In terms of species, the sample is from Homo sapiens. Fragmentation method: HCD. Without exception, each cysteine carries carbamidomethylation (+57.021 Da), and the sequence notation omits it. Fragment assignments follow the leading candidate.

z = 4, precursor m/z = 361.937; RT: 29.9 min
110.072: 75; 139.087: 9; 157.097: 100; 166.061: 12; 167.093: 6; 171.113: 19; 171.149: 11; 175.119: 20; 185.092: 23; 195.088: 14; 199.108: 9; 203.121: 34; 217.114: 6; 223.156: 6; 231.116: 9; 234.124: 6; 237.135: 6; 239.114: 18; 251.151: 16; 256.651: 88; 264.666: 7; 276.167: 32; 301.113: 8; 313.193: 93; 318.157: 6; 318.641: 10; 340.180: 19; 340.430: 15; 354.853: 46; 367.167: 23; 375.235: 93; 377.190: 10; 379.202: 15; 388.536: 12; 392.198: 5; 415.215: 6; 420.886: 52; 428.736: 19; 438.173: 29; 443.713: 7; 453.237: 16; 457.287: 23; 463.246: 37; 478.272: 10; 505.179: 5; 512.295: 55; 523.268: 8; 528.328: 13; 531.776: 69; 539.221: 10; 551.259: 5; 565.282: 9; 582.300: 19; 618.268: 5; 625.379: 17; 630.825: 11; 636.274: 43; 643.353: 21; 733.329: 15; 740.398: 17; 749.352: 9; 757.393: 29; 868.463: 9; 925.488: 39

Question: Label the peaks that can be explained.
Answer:
| m/z | ion |
|---|---|
| 175.119 | y1 |
| 276.167 | y2 |
| 375.235 | y3 |
| 512.295 | y4 |
| 256.651 | y4^2 |
| 625.379 | y5 |
| 313.193 | y5^2 |
| 740.398 | y6 |
| 868.463 | y7 |
| 925.488 | y8 |
| 463.246 | y8^2 |
| 531.776 | y9^2 |
| 354.853 | y9^3 |
| 582.300 | y10^2 |
| 388.536 | y10^3 |
| 630.825 | y11^2 |
| 420.886 | y11^3 |
| 453.237 | y12^3 |
| 340.180 | y12^4 |
| 185.092 | b2 |
| 523.268 | y9-NH3^2 |
| 157.097 | a2 |
| 167.093 | internal HG-CO |
| 171.113 | internal PT-CO |
| 195.088 | internal HG |
| 199.108 | internal PT |
| 223.156 | internal IH-CO |
| 237.135 | internal HV |
| 239.114 | internal TH |
| 251.151 | internal IH |
| 301.113 | internal GQD |
| 438.173 | internal HGQD |
| 636.274 | internal PTHGQD |
| 110.072 | imm(H) |
| 340.430 | y12^4+i |

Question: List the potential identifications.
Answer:
* SPPTHGQDIHVTR (0.99)